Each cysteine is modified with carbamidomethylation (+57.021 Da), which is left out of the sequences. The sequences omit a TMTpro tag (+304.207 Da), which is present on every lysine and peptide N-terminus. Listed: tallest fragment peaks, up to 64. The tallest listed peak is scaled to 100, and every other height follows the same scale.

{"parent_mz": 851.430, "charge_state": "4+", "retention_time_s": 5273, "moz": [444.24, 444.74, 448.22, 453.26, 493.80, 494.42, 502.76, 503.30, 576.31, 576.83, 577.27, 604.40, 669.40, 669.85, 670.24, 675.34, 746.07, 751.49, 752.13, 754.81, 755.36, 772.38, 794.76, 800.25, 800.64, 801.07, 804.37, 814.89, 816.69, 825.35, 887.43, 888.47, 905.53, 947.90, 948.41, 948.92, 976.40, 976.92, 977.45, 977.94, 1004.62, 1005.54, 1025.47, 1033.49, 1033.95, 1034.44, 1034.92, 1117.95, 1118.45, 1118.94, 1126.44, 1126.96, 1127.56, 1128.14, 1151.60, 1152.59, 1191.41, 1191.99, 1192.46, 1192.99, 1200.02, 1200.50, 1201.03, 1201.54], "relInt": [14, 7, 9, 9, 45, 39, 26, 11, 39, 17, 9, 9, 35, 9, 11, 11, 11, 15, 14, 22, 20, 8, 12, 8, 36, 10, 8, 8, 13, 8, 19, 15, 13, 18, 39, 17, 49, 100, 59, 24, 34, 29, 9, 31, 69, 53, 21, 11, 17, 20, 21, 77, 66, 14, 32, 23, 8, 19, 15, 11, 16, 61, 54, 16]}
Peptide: IADAETVFWNGPVGVAEHPDYANGTAAVAR [highly likely, 90%]
Modified residues: only the fixed ones
Elemental formula: C146[13C]7H229N39[15N]2O47
Calculated mass: 3401.6965 Da
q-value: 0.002
Protein's organism: Streptomyces formicae
Fragment ions: a3 576.31; b3 604.40; b4 675.34; y23+++ 800.64; b5 804.37; b6-H2O 887.43; b6 905.53; y19++ 948.41; y20++ 976.92; b7 1004.62; y21++ 1033.95; y22++ 1126.96; b8 1151.60; b8 M+1 1152.59; y23++ 1200.50

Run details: The sample is from Streptomyces formicae. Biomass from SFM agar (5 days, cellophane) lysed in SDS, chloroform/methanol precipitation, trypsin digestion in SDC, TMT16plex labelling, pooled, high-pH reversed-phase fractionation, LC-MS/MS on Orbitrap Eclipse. Experimental condition: material: whole-cell biomass; medium: SFM agar; time: 5 days growth. Enzyme: trypsin. Acquired on Orbitrap Eclipse with CID. Fragment m/z values are accurate only to about 0.5.